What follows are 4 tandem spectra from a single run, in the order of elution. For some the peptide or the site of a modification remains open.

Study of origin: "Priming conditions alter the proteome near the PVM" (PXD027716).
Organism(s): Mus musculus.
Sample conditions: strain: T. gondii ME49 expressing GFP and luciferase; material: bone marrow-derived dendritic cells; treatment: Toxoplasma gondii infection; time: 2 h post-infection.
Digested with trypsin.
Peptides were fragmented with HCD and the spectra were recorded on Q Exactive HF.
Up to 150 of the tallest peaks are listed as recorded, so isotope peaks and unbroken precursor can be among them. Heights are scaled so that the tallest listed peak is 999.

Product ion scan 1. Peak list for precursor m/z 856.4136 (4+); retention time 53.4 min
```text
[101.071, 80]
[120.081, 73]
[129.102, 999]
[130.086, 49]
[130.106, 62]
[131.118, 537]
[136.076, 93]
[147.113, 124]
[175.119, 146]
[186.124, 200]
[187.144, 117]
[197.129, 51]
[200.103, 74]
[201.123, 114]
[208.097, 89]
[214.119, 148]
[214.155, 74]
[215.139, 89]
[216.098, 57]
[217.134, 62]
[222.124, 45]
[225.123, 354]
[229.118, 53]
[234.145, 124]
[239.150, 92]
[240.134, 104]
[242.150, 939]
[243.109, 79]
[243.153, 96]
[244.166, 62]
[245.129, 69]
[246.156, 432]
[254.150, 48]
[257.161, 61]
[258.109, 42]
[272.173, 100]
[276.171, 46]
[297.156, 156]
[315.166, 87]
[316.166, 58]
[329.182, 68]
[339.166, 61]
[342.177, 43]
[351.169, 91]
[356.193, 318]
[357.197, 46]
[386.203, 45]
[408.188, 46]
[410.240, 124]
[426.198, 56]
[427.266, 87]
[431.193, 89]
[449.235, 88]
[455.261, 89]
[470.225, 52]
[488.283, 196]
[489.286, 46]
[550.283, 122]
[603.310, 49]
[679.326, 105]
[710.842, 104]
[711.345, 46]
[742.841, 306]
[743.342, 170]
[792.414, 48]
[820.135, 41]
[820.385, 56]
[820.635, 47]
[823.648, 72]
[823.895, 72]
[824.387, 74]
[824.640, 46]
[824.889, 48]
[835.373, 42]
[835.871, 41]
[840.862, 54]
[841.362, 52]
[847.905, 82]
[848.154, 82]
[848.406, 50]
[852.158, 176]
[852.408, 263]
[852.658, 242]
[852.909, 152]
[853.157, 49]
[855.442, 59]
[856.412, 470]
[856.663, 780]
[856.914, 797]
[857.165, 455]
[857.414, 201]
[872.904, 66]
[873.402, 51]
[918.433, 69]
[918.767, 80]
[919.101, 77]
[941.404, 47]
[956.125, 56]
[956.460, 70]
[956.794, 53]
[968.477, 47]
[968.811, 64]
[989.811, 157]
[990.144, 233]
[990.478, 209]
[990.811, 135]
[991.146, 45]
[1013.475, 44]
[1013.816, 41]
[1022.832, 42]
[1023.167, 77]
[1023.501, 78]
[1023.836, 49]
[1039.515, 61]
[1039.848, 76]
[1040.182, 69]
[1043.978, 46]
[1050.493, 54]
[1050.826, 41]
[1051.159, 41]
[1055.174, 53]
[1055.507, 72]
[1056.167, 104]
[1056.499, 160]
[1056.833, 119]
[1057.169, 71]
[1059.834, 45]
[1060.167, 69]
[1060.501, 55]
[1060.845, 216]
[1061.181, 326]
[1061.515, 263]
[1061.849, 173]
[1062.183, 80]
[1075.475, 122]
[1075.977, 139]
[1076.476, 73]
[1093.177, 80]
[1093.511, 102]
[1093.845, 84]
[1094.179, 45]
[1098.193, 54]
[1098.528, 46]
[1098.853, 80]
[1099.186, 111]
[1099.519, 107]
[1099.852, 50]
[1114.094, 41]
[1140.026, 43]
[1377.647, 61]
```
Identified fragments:
m/z 147.11: y1
m/z 234.15: y2
m/z 449.24: y4
m/z 225.12: y4++
m/z 550.28: y5
m/z 679.33: y6
m/z 792.41: y7
m/z 840.86: y14++
m/z 1075.48: y18++
m/z 1377.65: y23++
m/z 242.15: b2
m/z 356.19: b3
m/z 455.26: b4
m/z 129.10: y1-H2O
m/z 130.09: y1-NH3
m/z 339.17: b3-NH3
m/z 214.16: a2
m/z 427.27: a4
m/z 852.16: precursor-NH3++++
m/z 297.16: int(NVT-H2O)
m/z 315.17: int(NVT)
m/z 342.18: int(QNV)
m/z 470.23: int(KPED)
m/z 101.07: Q immonium
m/z 120.08: F immonium
m/z 130.11: y1-H2O isotope
m/z 243.15: b2 isotope
m/z 357.20: b3 isotope
m/z 841.36: y14++ isotope
m/z 852.41: precursor-NH3++++ isotope
m/z 852.66: precursor-NH3++++ 2nd isotope
m/z 852.91: precursor-NH3++++ 3rd isotope
m/z 1075.98: y18++ isotope
m/z 1076.48: y18++ 2nd isotope
First choice: LQNVTISQ[+0.9840]LFKPEDKPEQEEM[+15.9949]EIETSQSK
Reliability: 0.70
Lower-ranked matches: LQNVTISQLFKPEDKPEQEEM[+15.9949]EIETSQSK at M+1, probability 0.20
A deamidated peptide is hard to tell from a heavier isotope of the unmodified one.
Neutral mass: 3421.625 Da

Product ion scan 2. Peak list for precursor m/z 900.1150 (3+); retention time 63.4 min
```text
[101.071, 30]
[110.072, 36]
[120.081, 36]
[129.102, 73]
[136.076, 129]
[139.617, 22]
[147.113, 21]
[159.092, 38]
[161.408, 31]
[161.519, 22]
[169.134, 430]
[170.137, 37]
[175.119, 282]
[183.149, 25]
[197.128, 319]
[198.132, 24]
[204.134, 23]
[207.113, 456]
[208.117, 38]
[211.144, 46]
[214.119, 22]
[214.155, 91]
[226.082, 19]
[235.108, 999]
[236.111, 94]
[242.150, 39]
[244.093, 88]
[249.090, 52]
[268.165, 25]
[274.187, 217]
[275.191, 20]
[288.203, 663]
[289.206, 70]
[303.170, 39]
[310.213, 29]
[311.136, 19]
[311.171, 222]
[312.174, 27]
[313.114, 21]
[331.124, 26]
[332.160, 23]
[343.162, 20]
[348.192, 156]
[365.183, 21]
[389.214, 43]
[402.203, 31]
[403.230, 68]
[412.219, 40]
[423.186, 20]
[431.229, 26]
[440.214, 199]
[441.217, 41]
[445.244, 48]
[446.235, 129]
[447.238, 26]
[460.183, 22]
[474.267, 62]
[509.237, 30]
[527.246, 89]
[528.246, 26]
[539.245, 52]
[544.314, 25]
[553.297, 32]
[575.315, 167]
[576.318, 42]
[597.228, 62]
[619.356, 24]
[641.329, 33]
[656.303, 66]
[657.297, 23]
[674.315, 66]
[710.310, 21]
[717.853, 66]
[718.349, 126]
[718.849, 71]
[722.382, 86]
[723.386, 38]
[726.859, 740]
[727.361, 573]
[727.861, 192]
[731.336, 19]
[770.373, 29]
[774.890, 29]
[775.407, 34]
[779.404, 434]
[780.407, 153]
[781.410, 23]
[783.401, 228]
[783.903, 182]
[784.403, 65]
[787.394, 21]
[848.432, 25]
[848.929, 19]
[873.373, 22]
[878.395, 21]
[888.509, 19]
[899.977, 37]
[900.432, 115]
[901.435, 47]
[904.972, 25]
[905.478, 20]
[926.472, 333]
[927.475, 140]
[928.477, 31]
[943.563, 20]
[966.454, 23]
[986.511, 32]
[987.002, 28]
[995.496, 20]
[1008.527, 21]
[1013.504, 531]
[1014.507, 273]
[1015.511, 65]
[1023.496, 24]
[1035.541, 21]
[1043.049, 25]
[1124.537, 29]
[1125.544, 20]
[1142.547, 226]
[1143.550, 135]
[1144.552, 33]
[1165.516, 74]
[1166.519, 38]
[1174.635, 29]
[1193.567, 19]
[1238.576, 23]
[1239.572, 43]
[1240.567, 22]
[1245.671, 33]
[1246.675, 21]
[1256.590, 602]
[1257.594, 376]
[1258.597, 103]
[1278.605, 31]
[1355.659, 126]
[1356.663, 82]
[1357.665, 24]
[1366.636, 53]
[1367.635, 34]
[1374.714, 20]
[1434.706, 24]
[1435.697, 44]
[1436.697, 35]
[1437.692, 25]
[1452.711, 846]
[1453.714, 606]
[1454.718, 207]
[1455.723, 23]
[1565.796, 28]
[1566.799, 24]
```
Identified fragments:
m/z 175.12: y1
m/z 274.19: y2
m/z 389.21: y3
m/z 446.24: y4
m/z 597.23: y5
m/z 710.31: y6
m/z 873.37: y7
m/z 1193.57: y21++
m/z 242.15: b2
m/z 539.25: b5-NH3
m/z 779.40: b15-H2O++
m/z 848.43: b16-NH3++
m/z 904.97: b17-NH3++
m/z 1043.05: b19-NH3++
m/z 101.07: a1
m/z 214.16: a2
m/z 110.07: H immonium
m/z 136.08: Y immonium
m/z 275.19: y2 isotope
m/z 447.24: y4 isotope
m/z 848.93: b16-NH3++ isotope
m/z 905.48: b17-NH3++ isotope
First choice: QLANEVLSVLHGEQGHLYIC[+47.9847]GDVR
Reliability: 0.40
Lower-ranked matches: another sequence or form, probability 0.60
Neutral mass: 2697.323 Da

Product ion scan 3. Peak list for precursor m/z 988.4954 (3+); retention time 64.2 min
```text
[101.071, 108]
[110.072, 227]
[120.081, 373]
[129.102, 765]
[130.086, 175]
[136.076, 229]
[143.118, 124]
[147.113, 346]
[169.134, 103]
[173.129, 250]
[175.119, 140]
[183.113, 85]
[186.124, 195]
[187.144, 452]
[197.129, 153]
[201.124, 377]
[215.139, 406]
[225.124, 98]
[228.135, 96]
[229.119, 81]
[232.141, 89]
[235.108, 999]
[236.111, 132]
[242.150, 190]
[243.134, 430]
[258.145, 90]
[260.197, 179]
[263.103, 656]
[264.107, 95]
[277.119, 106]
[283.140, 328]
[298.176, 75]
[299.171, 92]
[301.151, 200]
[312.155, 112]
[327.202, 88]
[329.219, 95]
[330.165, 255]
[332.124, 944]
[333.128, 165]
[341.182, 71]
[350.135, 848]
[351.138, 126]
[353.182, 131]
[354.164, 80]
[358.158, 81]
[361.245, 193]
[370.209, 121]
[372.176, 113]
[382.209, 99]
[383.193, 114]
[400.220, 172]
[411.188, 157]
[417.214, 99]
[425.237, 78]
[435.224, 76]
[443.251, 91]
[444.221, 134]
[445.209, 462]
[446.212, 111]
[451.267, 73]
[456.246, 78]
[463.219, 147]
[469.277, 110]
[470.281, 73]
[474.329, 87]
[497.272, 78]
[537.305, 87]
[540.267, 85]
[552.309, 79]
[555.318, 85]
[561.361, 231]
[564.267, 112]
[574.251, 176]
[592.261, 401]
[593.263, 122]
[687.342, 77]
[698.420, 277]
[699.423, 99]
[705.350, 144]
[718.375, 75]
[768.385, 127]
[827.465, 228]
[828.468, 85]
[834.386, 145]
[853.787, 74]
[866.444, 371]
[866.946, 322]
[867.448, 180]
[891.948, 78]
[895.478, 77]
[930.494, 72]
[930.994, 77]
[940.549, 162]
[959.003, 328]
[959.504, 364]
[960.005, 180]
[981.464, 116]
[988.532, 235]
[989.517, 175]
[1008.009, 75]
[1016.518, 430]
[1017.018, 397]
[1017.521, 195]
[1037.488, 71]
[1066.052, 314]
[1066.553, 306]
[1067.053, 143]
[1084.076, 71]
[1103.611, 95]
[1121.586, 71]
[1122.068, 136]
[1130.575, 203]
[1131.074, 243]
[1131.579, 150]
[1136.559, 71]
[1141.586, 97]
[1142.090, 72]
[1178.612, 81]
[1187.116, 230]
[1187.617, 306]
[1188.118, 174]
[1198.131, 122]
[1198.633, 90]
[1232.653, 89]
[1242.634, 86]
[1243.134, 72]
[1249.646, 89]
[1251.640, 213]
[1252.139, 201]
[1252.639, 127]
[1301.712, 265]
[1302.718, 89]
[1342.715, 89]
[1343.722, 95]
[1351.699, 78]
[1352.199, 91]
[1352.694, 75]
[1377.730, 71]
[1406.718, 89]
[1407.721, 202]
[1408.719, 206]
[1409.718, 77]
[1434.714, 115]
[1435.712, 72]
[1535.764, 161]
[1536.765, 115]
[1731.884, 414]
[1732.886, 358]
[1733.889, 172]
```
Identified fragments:
m/z 147.11: y1
m/z 260.20: y2
m/z 361.25: y3
m/z 474.33: y4
m/z 561.36: y5
m/z 698.42: y6
m/z 827.47: y7
m/z 940.55: y8
m/z 1103.61: y9
m/z 552.31: y9++
m/z 1232.65: y10
m/z 1434.71: y12
m/z 1535.76: y13
m/z 768.39: y13++
m/z 1731.88: y15
m/z 866.44: y15++
m/z 930.49: y16++
m/z 959.00: y17++
m/z 263.10: b2
m/z 350.14: b3
m/z 463.22: b4
m/z 592.26: b5
m/z 705.35: b6
m/z 834.39: b7
m/z 129.10: y1-H2O
m/z 130.09: y1-NH3
m/z 1242.63: y22-NH3++
m/z 332.12: b3-H2O
m/z 445.21: b4-H2O
m/z 574.25: b5-H2O
m/z 687.34: b6-H2O
m/z 235.11: a2
m/z 435.22: a4
m/z 564.27: a5
m/z 169.13: int(PV-CO)
m/z 173.13: int(SL-CO)
m/z 183.11: int(SL-H2O)
m/z 186.12: int(GK)
m/z 187.14: int(LT-CO)
m/z 197.13: int(PV)
m/z 201.12: int(SL)
m/z 215.14: int(LT)
m/z 225.12: int(LE-H2O)
m/z 229.12: int(EV)
m/z 243.13: int(LE)
m/z 298.18: int(PVT)
m/z 312.16: int(SLE-H2O)
m/z 330.17: int(SLE)
m/z 354.16: int(ELE-H2O)
m/z 372.18: int(ELE)
m/z 443.25: int(SLEL)
m/z 456.25: int(LEVN)
m/z 110.07: H immonium
m/z 120.08: F immonium
m/z 136.08: Y immonium
m/z 236.11: a2 isotope
m/z 264.11: b2 isotope
m/z 333.13: b3-H2O isotope
m/z 351.14: b3 isotope
m/z 446.21: b4-H2O isotope
m/z 593.26: b5 isotope
m/z 699.42: y6 isotope
m/z 828.47: y7 isotope
m/z 866.95: y15++ isotope
m/z 867.45: y15++ 2nd isotope
m/z 930.99: y16++ isotope
m/z 959.50: y17++ isotope
m/z 960.01: y17++ 2nd isotope
m/z 1243.13: y22-NH3++ isotope
m/z 1435.71: y12 isotope
m/z 1536.77: y13 isotope
m/z 1732.89: y15 isotope
m/z 1733.89: y15 2nd isotope
First choice: DFSLELEVNGKPVTSDEYLEHSLTLK
Reliability: 0.90
Lower-ranked matches: none found
Modifications: none; Explained intensity: 62%; Neutral mass: 2962.464 Da

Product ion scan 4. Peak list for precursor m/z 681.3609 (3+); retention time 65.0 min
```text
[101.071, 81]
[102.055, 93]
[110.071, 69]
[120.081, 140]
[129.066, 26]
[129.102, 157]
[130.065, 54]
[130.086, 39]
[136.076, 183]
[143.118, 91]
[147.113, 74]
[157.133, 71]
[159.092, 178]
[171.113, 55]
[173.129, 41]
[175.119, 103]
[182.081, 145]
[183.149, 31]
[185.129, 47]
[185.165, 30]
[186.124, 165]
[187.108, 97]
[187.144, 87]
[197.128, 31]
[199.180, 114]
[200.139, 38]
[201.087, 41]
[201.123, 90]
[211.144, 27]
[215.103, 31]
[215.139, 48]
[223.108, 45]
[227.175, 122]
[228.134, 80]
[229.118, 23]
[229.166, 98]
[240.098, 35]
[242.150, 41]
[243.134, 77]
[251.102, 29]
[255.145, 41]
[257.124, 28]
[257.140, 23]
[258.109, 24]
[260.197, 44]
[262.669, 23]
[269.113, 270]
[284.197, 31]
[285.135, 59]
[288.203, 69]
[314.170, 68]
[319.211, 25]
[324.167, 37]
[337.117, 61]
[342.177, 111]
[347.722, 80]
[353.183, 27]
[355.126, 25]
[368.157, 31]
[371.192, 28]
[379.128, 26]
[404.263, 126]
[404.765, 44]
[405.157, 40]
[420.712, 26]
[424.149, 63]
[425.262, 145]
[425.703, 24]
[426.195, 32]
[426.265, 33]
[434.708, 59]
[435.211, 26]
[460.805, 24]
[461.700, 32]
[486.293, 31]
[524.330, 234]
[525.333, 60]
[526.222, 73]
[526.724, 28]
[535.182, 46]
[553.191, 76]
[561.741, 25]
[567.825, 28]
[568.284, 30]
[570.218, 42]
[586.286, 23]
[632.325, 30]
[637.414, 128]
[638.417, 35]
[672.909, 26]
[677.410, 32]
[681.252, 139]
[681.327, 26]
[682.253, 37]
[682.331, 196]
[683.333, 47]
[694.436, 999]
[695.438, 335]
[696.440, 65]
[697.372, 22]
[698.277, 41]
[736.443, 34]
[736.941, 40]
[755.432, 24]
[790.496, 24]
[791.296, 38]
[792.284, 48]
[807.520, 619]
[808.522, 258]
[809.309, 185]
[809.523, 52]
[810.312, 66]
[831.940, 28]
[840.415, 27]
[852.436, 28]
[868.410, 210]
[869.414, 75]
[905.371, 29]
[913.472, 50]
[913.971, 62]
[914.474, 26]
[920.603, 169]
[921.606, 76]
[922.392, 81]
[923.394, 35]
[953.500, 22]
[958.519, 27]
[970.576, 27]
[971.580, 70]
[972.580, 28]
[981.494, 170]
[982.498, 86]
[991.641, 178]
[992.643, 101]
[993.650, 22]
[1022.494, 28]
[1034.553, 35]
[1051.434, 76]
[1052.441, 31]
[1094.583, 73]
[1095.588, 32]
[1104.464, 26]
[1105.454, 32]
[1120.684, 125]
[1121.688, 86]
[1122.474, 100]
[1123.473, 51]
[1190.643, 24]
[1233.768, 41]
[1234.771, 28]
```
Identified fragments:
m/z 175.12: y1
m/z 288.20: y2
m/z 425.26: y3
m/z 524.33: y4
m/z 262.67: y4++
m/z 637.41: y5
m/z 319.21: y5++
m/z 694.44: y6
m/z 347.72: y6++
m/z 807.52: y7
m/z 404.26: y7++
m/z 920.60: y8
m/z 460.81: y8++
m/z 991.64: y9
m/z 1120.68: y10
m/z 1233.77: y11
m/z 186.12: b2
m/z 337.12: b3
m/z 424.15: b4
m/z 553.19: b5
m/z 809.31: b7
m/z 405.16: b7++
m/z 922.39: b8
m/z 461.70: b8++
m/z 1051.43: b9
m/z 526.22: b9++
m/z 1122.47: b10
m/z 561.74: b10++
m/z 677.41: y6-NH3
m/z 790.50: y7-NH3
m/z 672.91: y12-NH3++
m/z 736.44: y13-H2O++
m/z 535.18: b5-H2O
m/z 791.30: b7-H2O
m/z 792.28: b7-NH3
m/z 905.37: b8-NH3
m/z 1104.46: b10-H2O
m/z 1105.45: b10-NH3
m/z 143.12: int(LG-CO)
m/z 157.13: int(AI-CO)
m/z 171.11: int(LG)
m/z 185.13: int(AI)
m/z 199.18: int(IL-CO)
m/z 201.09: int(EA)
m/z 215.14: int(LE-CO)
m/z 227.18: int(IL)
m/z 240.10: int(EQ-H2O)
m/z 242.15: int(QL)
m/z 243.13: int(LE)
m/z 257.12: int(QQ)
m/z 258.11: int(EQ)
m/z 284.20: int(ILG)
m/z 314.17: int(LEA)
m/z 353.18: int(QLE-H2O)
m/z 371.19: int(QLE)
m/z 101.07: Q immonium
m/z 102.06: E immonium
m/z 110.07: H immonium
m/z 404.77: y7++ isotope
m/z 426.27: y3 isotope
m/z 525.33: y4 isotope
m/z 526.72: b9++ isotope
m/z 638.42: y5 isotope
m/z 695.44: y6 isotope
m/z 696.44: y6 2nd isotope
m/z 736.94: y13-H2O++ isotope
m/z 808.52: y7 isotope
m/z 809.52: y7 2nd isotope
m/z 810.31: b7 isotope
m/z 921.61: y8 isotope
m/z 923.39: b8 isotope
m/z 992.64: y9 isotope
m/z 993.65: y9 2nd isotope
m/z 1052.44: b9 isotope
m/z 1121.69: y10 isotope
m/z 1123.47: b10 isotope
m/z 1234.77: y11 isotope
First choice: KGC[+47.9847]SEQQLEAILGIVHLR
Reliability: 0.90
Lower-ranked matches: none found
Modifications: trioxidation on C3; Explained intensity: 61%; Neutral mass: 2041.061 Da